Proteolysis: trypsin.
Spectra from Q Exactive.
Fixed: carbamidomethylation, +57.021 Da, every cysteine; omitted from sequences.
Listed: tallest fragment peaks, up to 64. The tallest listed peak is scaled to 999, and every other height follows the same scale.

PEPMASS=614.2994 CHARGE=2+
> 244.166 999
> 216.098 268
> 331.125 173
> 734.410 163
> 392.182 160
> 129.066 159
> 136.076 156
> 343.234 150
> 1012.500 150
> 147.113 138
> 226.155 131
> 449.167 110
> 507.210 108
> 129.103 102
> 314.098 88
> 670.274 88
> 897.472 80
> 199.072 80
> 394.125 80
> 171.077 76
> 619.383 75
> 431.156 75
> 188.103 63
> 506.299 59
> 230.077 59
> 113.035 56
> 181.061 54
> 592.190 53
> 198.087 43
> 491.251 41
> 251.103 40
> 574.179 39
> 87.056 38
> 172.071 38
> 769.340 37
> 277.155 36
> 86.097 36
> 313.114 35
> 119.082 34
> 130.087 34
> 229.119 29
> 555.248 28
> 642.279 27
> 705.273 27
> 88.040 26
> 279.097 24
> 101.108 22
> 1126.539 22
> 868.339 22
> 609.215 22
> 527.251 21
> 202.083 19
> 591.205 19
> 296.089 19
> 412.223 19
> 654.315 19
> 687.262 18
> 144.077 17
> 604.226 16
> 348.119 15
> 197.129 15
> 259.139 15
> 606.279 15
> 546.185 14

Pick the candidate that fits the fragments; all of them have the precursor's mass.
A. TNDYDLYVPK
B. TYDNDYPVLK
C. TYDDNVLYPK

A
Matches among the b and y ions: 12 for A, 5 for B and 5 for C.

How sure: 0.99
Peak identities: 244.166 y2; 216.098 b2; 331.125 b3; 734.410 y6; 392.182 internal YDL; 136.076 imm. Y; 343.234 y3; 1012.500 y8; 147.113 y1; 226.155 y2-H2O; 507.210 internal DYDL; 129.103 y1-H2O; 314.098 b3-NH3; 897.472 y7; 199.072 b2-NH3; 394.125 internal DYD; 619.383 y5; 188.103 a2; 506.299 y4; 230.077 internal ND; 592.190 b5-NH3; 198.087 b2-H2O; 491.251 internal DLYV; 251.103 internal DY-CO; 87.056 imm. N; 277.155 internal LY; 86.097 imm. L/I; 313.114 b3-H2O; 130.087 y1-NH3; 229.119 internal DL; 555.248 internal YDLY; 705.273 b6-NH3; 88.040 imm. D; 279.097 internal DY; 101.108 imm. K; 1126.539 y9; 868.339 b7-NH3; 609.215 b5; 202.083 internal ND-CO; 591.205 b5-H2O; 197.129 internal VP